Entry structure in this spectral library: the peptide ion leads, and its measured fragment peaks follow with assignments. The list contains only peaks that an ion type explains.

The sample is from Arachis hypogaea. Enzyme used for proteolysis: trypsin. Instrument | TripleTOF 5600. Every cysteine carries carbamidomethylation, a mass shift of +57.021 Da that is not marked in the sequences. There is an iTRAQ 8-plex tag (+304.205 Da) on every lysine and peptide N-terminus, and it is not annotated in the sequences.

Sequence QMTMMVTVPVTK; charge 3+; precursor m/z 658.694
```
- moz = 305.210 | intensity = 25 | assignment = tag ion
- moz = 433.273 | intensity = 27 | assignment = b1
- moz = 451.321 | intensity = 51 | assignment = y1
- moz = 552.358 | intensity = 84 | assignment = y2
- moz = 564.321 | intensity = 20 | assignment = b2
- moz = 651.430 | intensity = 23 | assignment = y3
- moz = 665.357 | intensity = 30 | assignment = b3
- moz = 748.485 | intensity = 100 | assignment = y4
- moz = 796.396 | intensity = 67 | assignment = b4
- moz = 927.438 | intensity = 20 | assignment = b5
- moz = 1109.553 | intensity = 35 | assignment = b7-H2O
- moz = 1127.548 | intensity = 19 | assignment = b7
```
Certainty: confident, 99%

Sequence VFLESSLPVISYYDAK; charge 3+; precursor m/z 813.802
```
- moz = 136.077 | intensity = 100 | assignment = Y immonium
- moz = 404.284 | intensity = 64 | assignment = b1
- moz = 451.316 | intensity = 55 | assignment = y1
- moz = 504.350 | intensity = 24 | assignment = y2-H2O
- moz = 522.358 | intensity = 56 | assignment = y2
- moz = 551.351 | intensity = 59 | assignment = b2
- moz = 637.387 | intensity = 33 | assignment = y3
- moz = 664.440 | intensity = 25 | assignment = b3
- moz = 949.522 | intensity = 35 | assignment = b6-H2O
- moz = 967.550 | intensity = 33 | assignment = b6
- moz = 1050.536 | intensity = 27 | assignment = y6
- moz = 1062.608 | intensity = 50 | assignment = b7-H2O
- moz = 1080.605 | intensity = 46 | assignment = b7
```
Certainty: confident, 99%

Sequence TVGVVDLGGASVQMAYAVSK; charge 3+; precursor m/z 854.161
```
- moz = 136.076 | intensity = 74 | assignment = Y immonium
- moz = 406.259 | intensity = 30 | assignment = b1
- moz = 451.323 | intensity = 43 | assignment = y1
- moz = 505.322 | intensity = 35 | assignment = b2
- moz = 538.354 | intensity = 80 | assignment = y2
- moz = 562.357 | intensity = 52 | assignment = b3
- moz = 661.406 | intensity = 55 | assignment = b4
- moz = 708.449 | intensity = 42 | assignment = y4
- moz = 875.514 | intensity = 100 | assignment = b6
- moz = 988.592 | intensity = 24 | assignment = b7
- moz = 1102.647 | intensity = 33 | assignment = b9
- moz = 1173.671 | intensity = 33 | assignment = b10
- moz = 1242.711 | intensity = 64 | assignment = b11-H2O
- moz = 1260.689 | intensity = 40 | assignment = b11
- moz = 1341.777 | intensity = 24 | assignment = b12-H2O
```
Certainty: confident, 99%

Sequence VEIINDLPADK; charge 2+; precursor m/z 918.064
```
- moz = 305.212 | intensity = 40 | assignment = tag ion
- moz = 376.284 | intensity = 12 | assignment = a1
- moz = 404.285 | intensity = 60 | assignment = b1
- moz = 451.327 | intensity = 64 | assignment = y1
- moz = 505.326 | intensity = 13 | assignment = a2
- moz = 533.325 | intensity = 79 | assignment = b2
- moz = 566.354 | intensity = 20 | assignment = y2
- moz = 618.420 | intensity = 12 | assignment = a3
- moz = 646.406 | intensity = 48 | assignment = b3
- moz = 734.435 | intensity = 100 | assignment = y4
- moz = 759.487 | intensity = 41 | assignment = b4
- moz = 847.521 | intensity = 44 | assignment = y5
- moz = 909.538 | intensity = 12 | assignment = precursor-NH3++
- moz = 962.536 | intensity = 14 | assignment = y6
- moz = 988.545 | intensity = 77 | assignment = b6
- moz = 1059.546 | intensity = 14 | assignment = y7-NH3
- moz = 1302.760 | intensity = 21 | assignment = y9
- moz = 1384.761 | intensity = 35 | assignment = b10
- moz = 1413.804 | intensity = 12 | assignment = y10-H2O
- moz = 1431.816 | intensity = 20 | assignment = y10
```
Certainty: confident, 99%